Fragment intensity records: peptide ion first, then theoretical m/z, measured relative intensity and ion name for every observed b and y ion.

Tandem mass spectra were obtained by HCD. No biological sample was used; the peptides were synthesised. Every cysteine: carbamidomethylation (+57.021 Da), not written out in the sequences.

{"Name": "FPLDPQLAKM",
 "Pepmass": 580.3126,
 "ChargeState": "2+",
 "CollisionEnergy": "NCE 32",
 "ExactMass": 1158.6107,
 "peak_mz": [150.058, 245.128, 278.153, 344.197, 349.190, 358.213, 462.274, 473.239, 506.778, 687.386, 698.351, 802.413, 811.435, 882.472, 915.497, 1012.550],
 "intensity": [290, 280, 290, 60, 130, 40, 110, 380, 919, 999, 130, 390, 90, 210, 450, 200],
 "assignment": ["y1+", "b2+", "y2+", "y6++", "y3+", "b3+", "y4+", "b4+", "y9++", "y6+", "b6+", "y7+", "b7+", "b8+", "y8+", "y9+"]}

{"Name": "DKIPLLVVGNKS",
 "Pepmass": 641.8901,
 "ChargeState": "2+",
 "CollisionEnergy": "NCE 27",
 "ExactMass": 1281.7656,
 "peak_mz": [234.145, 244.129, 348.188, 357.213, 405.209, 454.266, 463.787, 504.278, 520.329, 567.350, 584.377, 603.346, 680.434, 716.430, 779.503, 829.514, 878.571, 926.567, 1039.651],
 "intensity": [20, 609, 10, 859, 80, 20, 60, 120, 50, 30, 50, 70, 40, 40, 40, 20, 30, 999, 110],
 "assignment": ["y2+", "b2+", "y3+", "b3+", "y4+", "b4+", "y9++", "y5+", "y10++", "b5+", "y11++", "y6+", "b6+", "y7+", "b7+", "y8+", "b8+", "y9+", "y10+"]}

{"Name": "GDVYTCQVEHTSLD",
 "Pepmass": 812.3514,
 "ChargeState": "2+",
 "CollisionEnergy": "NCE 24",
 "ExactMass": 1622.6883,
 "peak_mz": [134.045, 173.056, 247.129, 272.124, 334.161, 435.187, 536.235, 544.737, 572.267, 595.261, 645.775, 676.793, 689.291, 701.310, 726.327, 745.833, 800.378, 824.324, 923.393, 928.437, 1052.435, 1088.468, 1189.494, 1290.542, 1352.579, 1377.574],
 "intensity": [50, 40, 480, 769, 90, 280, 350, 120, 350, 120, 100, 330, 180, 340, 130, 190, 290, 90, 140, 250, 80, 699, 999, 110, 350, 370],
 "assignment": ["y1+", "b2+", "y2+", "b3+", "y3+", "b4+", "b5+", "y9++", "y5+", "y10++", "b11++", "y11++", "b12++", "y6+", "y12++", "b13++", "y7+", "b7+", "b8+", "y8+", "b9+", "y9+", "b10+", "b11+", "y11+", "b12+"]}

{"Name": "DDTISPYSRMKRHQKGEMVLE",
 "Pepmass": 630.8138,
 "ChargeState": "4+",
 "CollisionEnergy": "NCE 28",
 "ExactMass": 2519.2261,
 "peak_mz": [148.060, 231.061, 261.145, 332.109, 445.193, 631.326, 663.677, 692.687, 721.014, 730.382, 754.037, 764.065, 791.732, 802.407, 995.011, 1015.497, 1038.527],
 "intensity": [210, 130, 130, 110, 20, 999, 50, 280, 10, 170, 100, 240, 40, 20, 10, 20, 10],
 "assignment": ["y1+", "b2+", "y2+", "b3+", "b4+", "y15+++", "y16+++", "y17+++", "b18+++", "y18+++", "b19+++", "y19+++", "b20+++", "y20+++", "y16++", "b17++", "y17++"]}

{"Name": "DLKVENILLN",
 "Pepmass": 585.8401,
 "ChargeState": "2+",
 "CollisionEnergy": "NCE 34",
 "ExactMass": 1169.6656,
 "peak_mz": [133.061, 229.118, 246.145, 350.187, 357.213, 359.229, 406.729, 456.282, 463.271, 585.324, 699.367, 812.451, 925.535, 942.562, 1038.619],
 "intensity": [260, 430, 260, 100, 70, 30, 80, 90, 40, 200, 629, 999, 350, 10, 20],
 "assignment": ["y1+", "b2+", "y2+", "b6++", "b3+", "y3+", "b7++", "b4+", "b8++", "b5+", "b6+", "b7+", "b8+", "y8+", "b9+"]}

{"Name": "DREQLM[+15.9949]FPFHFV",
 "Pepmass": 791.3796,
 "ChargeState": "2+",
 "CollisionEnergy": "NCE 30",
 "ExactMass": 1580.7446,
 "peak_mz": [265.155, 272.135, 395.182, 401.178, 402.214, 468.716, 517.242, 549.282, 590.776, 642.321, 646.335, 659.306, 732.840, 733.866, 789.356, 793.403, 936.424, 940.439, 1033.477, 1180.546, 1317.604],
 "intensity": [130, 20, 40, 20, 340, 60, 50, 30, 20, 60, 180, 999, 390, 120, 140, 60, 250, 20, 20, 370, 30],
 "assignment": ["y2+", "b2+", "b6++", "b3+", "y3+", "b7++", "b8++", "y4+", "b9++", "b5+", "y5+", "b10++", "b11++", "y11++", "b6+", "y6+", "b7+", "y7+", "b8+", "b9+", "b10+"]}

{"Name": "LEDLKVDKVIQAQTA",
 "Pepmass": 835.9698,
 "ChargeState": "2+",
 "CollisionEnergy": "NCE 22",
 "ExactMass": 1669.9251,
 "peak_mz": [191.103, 243.134, 319.161, 358.161, 390.198, 471.245, 518.257, 599.340, 631.341, 641.374, 657.393, 676.893, 698.408, 714.906, 740.922, 791.446, 813.435, 858.504, 973.531, 1040.599, 1072.600, 1153.683, 1200.695, 1281.741, 1352.778],
 "intensity": [50, 70, 170, 210, 120, 120, 250, 110, 150, 90, 220, 160, 150, 250, 999, 939, 160, 80, 160, 230, 260, 360, 90, 240, 190],
 "assignment": ["y2+", "b2+", "y3+", "b3+", "y4+", "b4+", "y5+", "b5+", "y6+", "b11++", "y12++", "b12++", "b6+", "y13++", "b13++", "b14++", "b7+", "y8+", "y9+", "b9+", "y10+", "b10+", "y11+", "b11+", "b12+"]}

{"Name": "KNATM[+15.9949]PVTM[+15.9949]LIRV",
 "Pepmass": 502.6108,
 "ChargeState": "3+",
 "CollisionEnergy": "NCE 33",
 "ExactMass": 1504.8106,
 "peak_mz": [118.086, 243.145, 274.187, 281.636, 324.199, 330.163, 374.723, 379.697, 387.271, 415.230, 430.221, 472.784, 500.355, 562.265, 647.391, 659.318, 748.439, 758.387, 847.507, 944.560],
 "intensity": [80, 30, 120, 280, 20, 30, 80, 20, 180, 160, 90, 110, 250, 999, 180, 20, 759, 40, 30, 70],
 "assignment": ["y1+", "b2+", "y2+", "b5++", "y5++", "b6++", "y6++", "b7++", "y3+", "b4+", "b8++", "y8++", "y4+", "b5+", "y5+", "b6+", "y6+", "b7+", "y7+", "y8+"]}

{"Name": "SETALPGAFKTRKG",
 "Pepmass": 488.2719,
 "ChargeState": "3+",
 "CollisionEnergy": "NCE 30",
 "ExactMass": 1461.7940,
 "peak_mz": [217.082, 318.130, 368.727, 404.245, 432.756, 461.283, 481.283, 537.825, 573.343, 589.378, 623.867, 736.446, 864.505, 961.558],
 "intensity": [260, 30, 10, 20, 40, 40, 999, 220, 140, 30, 370, 30, 30, 160],
 "assignment": ["b2+", "b3+", "y6++", "y7++", "y8++", "y4+", "y9++", "y10++", "y11++", "y5+", "y12++", "y6+", "y8+", "y9+"]}

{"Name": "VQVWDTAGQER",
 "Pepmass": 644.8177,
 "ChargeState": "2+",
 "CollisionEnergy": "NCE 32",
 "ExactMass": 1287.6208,
 "peak_mz": [175.119, 228.134, 304.162, 327.203, 432.220, 489.242, 513.282, 560.279, 661.326, 776.353, 962.433, 1061.501],
 "intensity": [60, 999, 20, 180, 20, 110, 20, 100, 320, 340, 559, 509],
 "assignment": ["y1+", "b2+", "y2+", "b3+", "y3+", "y4+", "b4+", "y5+", "y6+", "y7+", "y8+", "y9+"]}

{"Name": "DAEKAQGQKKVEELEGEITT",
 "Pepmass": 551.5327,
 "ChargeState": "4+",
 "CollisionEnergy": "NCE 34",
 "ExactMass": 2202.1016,
 "peak_mz": [120.066, 187.071, 221.113, 316.114, 444.209, 481.248, 515.246, 518.942, 542.791, 580.964, 592.325, 623.978, 624.322, 643.305, 656.846, 695.355, 696.699, 700.326, 721.368, 777.910, 842.431, 870.942, 935.463, 956.480, 992.005],
 "intensity": [999, 500, 380, 210, 50, 40, 150, 90, 200, 190, 60, 100, 180, 160, 130, 90, 40, 50, 200, 290, 270, 270, 569, 80, 40],
 "assignment": ["y1+", "b2+", "y2+", "b3+", "b4+", "b13+++", "b5+", "b14+++", "b10++", "b16+++", "b11++", "b17+++", "y11++", "b6+", "b12++", "b19+++", "y19+++", "b7+", "b13++", "b14++", "b15++", "b16++", "b17++", "b9+", "b18++"]}

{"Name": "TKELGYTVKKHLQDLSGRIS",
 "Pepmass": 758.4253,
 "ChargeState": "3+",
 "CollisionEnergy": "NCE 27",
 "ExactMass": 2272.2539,
 "peak_mz": [110.071, 230.150, 359.193, 397.208, 432.257, 472.277, 494.775, 519.289, 529.298, 563.304, 574.837, 627.352, 632.373, 643.367, 691.399, 692.361, 699.909, 740.933, 747.400, 763.938, 791.457, 793.409, 821.452, 872.989, 875.458, 877.994, 901.500, 950.020, 958.042, 988.542, 1020.572, 1022.563, 1125.601, 1148.667, 1253.696, 1381.791],
 "intensity": [32, 460, 396, 16, 32, 222, 16, 95, 63, 270, 32, 127, 254, 48, 159, 79, 238, 111, 190, 127, 365, 16, 111, 270, 238, 48, 999, 32, 729, 174, 32, 983, 143, 63, 48, 32],
 "assignment": ["imm. H", "b2+", "b3+", "b7++", "y4+", "b4+", "y9++", "y5+", "b5+", "y10++", "b10++", "y11++", "y6+", "b11++", "y12++", "b6+", "b12++", "y13++", "y7+", "b13++", "y14++", "b7+", "b14++", "y15++", "y8+", "b15++", "y16++", "b17++", "y17++", "y9+", "b9+", "y18++", "y10+", "b10+", "y11+", "y12+"]}

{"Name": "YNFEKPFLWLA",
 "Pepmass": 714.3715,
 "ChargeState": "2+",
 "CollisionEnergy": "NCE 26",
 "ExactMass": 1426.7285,
 "peak_mz": [203.139, 278.114, 389.218, 425.182, 554.225, 613.306, 669.848, 746.424, 874.519, 926.441, 1003.561, 1039.525, 1150.630, 1225.604],
 "intensity": [699, 549, 80, 120, 100, 320, 210, 100, 130, 80, 120, 919, 400, 999],
 "assignment": ["y2+", "b2+", "y3+", "b3+", "b4+", "b9++", "b10++", "y6+", "y7+", "b7+", "y8+", "b8+", "y9+", "b9+"]}

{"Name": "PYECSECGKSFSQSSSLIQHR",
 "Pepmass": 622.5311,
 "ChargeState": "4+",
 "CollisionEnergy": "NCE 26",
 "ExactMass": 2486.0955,
 "peak_mz": [147.417, 175.119, 261.123, 277.164, 312.178, 333.706, 377.222, 390.166, 420.738, 440.236, 464.254, 550.197, 553.320, 571.799, 574.618, 637.229, 645.333, 646.643, 666.405, 673.263, 688.849, 699.986, 716.779, 743.000, 752.897, 753.437, 766.271, 780.808, 781.408, 797.355, 824.324, 840.469, 861.423, 911.356, 925.944, 926.302, 927.501, 967.898, 969.460, 983.323, 1024.440, 1049.476, 1111.418],
 "intensity": [87, 261, 348, 174, 261, 130, 174, 217, 348, 825, 130, 43, 999, 87, 174, 87, 130, 87, 434, 87, 304, 434, 87, 825, 43, 652, 217, 130, 130, 825, 87, 348, 174, 174, 87, 43, 304, 130, 217, 43, 43, 87, 87],
 "assignment": ["y3+++", "y1+", "b2+", "y4++", "y2+", "y5++", "y6++", "b3+", "y7++", "y3+", "y8++", "b4+", "y4+", "y10++", "y15+++", "b5+", "y11++", "y17+++", "y5+", "b11++", "y12++", "y18+++", "b12++", "y19+++", "y13++", "y6+", "b6+", "b13++", "y14++", "y20+++", "b14++", "y7+", "y15++", "b16++", "y16++", "b7+", "y8+", "b17++", "y17++", "b8+", "b18++", "y18++", "b9+"]}